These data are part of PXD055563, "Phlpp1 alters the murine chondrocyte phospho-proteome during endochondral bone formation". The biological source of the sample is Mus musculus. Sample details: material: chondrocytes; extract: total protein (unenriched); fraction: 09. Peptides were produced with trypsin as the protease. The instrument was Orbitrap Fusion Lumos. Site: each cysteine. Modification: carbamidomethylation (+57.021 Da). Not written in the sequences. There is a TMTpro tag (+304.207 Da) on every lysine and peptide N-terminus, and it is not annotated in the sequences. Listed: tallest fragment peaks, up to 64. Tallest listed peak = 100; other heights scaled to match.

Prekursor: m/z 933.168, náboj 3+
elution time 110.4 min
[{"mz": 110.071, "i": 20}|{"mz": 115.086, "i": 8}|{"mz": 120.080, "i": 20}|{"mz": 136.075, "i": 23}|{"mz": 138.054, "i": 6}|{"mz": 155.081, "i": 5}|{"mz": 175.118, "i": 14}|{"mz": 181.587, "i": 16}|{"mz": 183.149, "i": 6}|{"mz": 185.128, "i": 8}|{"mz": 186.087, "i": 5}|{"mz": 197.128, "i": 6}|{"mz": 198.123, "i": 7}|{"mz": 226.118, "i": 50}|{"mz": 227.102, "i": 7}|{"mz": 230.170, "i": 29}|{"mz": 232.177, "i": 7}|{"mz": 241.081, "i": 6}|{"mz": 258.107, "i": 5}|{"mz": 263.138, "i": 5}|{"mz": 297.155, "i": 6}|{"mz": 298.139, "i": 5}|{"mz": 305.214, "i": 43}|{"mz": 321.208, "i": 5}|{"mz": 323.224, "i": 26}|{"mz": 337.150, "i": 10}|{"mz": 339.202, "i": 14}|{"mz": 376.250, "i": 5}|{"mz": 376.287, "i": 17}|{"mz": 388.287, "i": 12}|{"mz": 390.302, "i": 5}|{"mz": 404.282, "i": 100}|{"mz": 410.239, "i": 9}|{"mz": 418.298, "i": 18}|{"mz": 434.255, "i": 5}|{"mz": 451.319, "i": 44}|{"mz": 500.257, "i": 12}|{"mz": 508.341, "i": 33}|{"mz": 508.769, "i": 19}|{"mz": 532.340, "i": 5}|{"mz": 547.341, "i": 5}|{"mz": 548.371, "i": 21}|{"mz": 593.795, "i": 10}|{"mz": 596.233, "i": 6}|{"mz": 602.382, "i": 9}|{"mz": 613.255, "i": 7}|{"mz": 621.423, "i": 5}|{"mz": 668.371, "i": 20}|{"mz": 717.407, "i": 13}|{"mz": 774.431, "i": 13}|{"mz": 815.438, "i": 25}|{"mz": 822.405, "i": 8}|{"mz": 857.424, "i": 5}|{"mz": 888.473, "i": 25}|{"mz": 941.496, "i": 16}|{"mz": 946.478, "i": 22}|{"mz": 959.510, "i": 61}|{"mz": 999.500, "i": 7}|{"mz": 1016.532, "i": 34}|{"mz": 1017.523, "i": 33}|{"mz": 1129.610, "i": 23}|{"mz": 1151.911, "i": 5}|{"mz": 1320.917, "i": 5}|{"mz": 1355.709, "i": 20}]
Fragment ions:
404.282	b1+
959.510	b7+
226.118	internal-PQ
451.319	y1+
305.214	whole tag
1016.532	b8+
1017.523	y6+
508.341	y2+
888.473	b6+
815.438	y4+
1129.610	b9+
946.478	y5+
120.080	F immonium
1355.709	y9+
668.371	y3+
376.287	a1+
941.496	b7-H2O+
339.202	internal-PQI
774.431	b5+
717.407	b4+
410.239	internal-PQIA
602.382	b3+
185.128	internal-LA
999.500	b8-NH3+
198.123	internal-PQ-CO
227.102	internal-EP
298.139	internal-AEP
186.087	internal-NA
Candidates: {"VPTDGNAGLLAEPQIAMFCGK": "firm"}
Chemical formula: C111[13C]14H203N27[15N]4O36S2
Intensity explained: 65%
Bonds covered: 15 of 20
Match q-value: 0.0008
Measured neutral mass: 2796.482 Da
Order not shown by the fragments: P2-T3, L10-E12, P13-I15